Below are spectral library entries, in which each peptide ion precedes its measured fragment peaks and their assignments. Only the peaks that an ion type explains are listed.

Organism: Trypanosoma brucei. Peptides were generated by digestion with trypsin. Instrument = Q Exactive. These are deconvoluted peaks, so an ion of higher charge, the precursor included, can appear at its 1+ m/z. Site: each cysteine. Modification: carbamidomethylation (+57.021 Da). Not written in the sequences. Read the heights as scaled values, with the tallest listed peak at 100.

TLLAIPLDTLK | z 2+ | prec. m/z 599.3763
129.1024:15 = y1-H2O+ / 130.0865:6 = y1-NH3+ / 147.1130:14 = y1+ / 157.1323:5 = int LA-CO / 185.1277:9 = int LA /
187.1443:98 = a2+ / 199.1806:17 = int LL-CO / 215.1395:53 = b2+ / 227.1754:18 = int LL / 326.1720:9 = int PLD /
328.2237:18 = b3+ / 361.2465:3 = y3+ / 399.2599:5 = b4+ / 427.2201:7 = int PLDT / 540.3041:8 = int PLDTL /
686.4101:100 = y6+ / 799.4971:3 = y7+ / 870.5292:15 = y8+ / 983.6129:29 = y9+
Probability correct: 0.99

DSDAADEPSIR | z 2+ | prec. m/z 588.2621
102.0555:34 = imm. E / 158.0925:8 = y1-NH3+ / 175.0715:45 = a2+ / 175.1194:81 = y1+ / 185.0565:31 = b2-H2O+ /
203.0664:22 = b2+ / 300.0837:47 = b3-H2O+ / 318.0941:52 = b3+ / 389.1274:4 = b4+ / 442.1588:4 = b5-H2O+ /
583.3201:13 = y5-H2O+ / 601.3327:78 = y5+ / 716.3585:76 = y6+ / 787.3952:100 = y7+ / 858.4248:38 = y8+ /
973.4541:30 = y9+
Probability correct: 0.99